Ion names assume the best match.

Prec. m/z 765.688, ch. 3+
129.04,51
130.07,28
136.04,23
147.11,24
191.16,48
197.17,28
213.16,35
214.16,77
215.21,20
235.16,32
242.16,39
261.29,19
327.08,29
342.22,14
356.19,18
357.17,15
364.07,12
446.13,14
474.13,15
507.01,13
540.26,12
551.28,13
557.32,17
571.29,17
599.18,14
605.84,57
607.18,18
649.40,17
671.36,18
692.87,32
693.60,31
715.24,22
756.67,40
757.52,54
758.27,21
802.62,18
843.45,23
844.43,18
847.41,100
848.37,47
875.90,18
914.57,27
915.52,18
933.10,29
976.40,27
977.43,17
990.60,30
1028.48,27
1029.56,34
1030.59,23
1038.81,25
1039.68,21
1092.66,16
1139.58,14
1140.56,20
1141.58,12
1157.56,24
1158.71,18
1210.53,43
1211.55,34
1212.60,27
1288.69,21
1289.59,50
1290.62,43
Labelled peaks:
  507.01 y4
  649.40 y6 +AA
  847.41 y8 +PT
  976.40 y9 +E
  557.32 y10 2+ +H
  1210.53 y11 +P
  605.84 y11 2+
  802.62 y14 2+ +TYE
  875.90 y15 2+ +F
  933.10 y16 2+ +N
  990.60 y17 2+ +D
  1038.81 y18 2+ +P
  191.16 a2
  136.04 Y immonium
  848.37 y8 13C
  977.43 y9 13C
  1211.55 y11 13C
Peptide candidates:
#1 AFPDNFTYEPHEPTAAQGFR: 99%
Molecular formula: C105H143N27O32; Explained intensity: 32%; Backbone bonds with an ion: 11 of 19; Neutral mass: 2294.042 Da; Order taken from the database: A1-F2, T7-E9, P13-T14, Q17-R20

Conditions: The biological source of the sample is Xenopus laevis. The protein sample was treated with trypsin for digestion. Instrument: Orbitrap Fusion; fragmentation: HCD. Expect fragment mass errors of up to 0.5 m/z.